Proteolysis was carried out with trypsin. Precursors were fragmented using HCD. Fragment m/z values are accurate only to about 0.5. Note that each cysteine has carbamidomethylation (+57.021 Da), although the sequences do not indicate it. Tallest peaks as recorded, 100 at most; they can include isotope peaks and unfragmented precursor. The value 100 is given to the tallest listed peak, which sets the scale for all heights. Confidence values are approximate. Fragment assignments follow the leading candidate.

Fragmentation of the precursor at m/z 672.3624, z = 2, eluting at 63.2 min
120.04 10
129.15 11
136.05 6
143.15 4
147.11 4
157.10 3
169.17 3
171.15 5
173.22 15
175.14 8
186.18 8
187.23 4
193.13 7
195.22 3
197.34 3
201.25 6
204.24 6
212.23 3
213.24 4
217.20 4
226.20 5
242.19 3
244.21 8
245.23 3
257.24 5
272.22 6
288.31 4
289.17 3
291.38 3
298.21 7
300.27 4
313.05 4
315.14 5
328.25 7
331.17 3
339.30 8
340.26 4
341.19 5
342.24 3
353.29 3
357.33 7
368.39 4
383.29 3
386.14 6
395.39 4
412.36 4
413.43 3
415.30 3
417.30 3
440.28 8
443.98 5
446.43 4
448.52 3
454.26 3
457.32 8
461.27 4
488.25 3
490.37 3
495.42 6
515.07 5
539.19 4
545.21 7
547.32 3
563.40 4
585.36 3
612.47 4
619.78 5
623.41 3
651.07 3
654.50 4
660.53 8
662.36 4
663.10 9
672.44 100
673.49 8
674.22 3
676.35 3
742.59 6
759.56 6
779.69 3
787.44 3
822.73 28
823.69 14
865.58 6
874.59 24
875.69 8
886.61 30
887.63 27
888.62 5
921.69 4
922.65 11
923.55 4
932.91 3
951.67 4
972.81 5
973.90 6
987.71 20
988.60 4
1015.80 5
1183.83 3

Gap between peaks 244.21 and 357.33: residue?
The two peaks differ by 113.12; this matches leucine or isoleucine (L/I), residue mass 113.08.

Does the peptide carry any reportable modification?
No modifications to list.

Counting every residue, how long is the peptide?
It contains 13 residues.

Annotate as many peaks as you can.
147.11: y1; 488.25: y4; 660.53: y6; 759.56: y7; 874.59: y8; 987.71: y9; 157.10: b2; 244.21: b3; 357.33: b4; 585.36: b6; 226.20: b3-H2O; 339.30: b4-H2O; 129.15: a2; 875.69: y8 iso1; 988.60: y9 iso1

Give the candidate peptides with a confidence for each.
GVSLIDVDGNQVK
Est. probability: 0.99

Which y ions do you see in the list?
y1, y4, y6, y7, y8 and y9.

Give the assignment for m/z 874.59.
m/z 874.59 = y8; the last 8 residues (DVDGNQVK), charge 1+.

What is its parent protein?
SnoaL-like domain-containing protein (DR_1803, Q9RTG1), residues 95 to 107.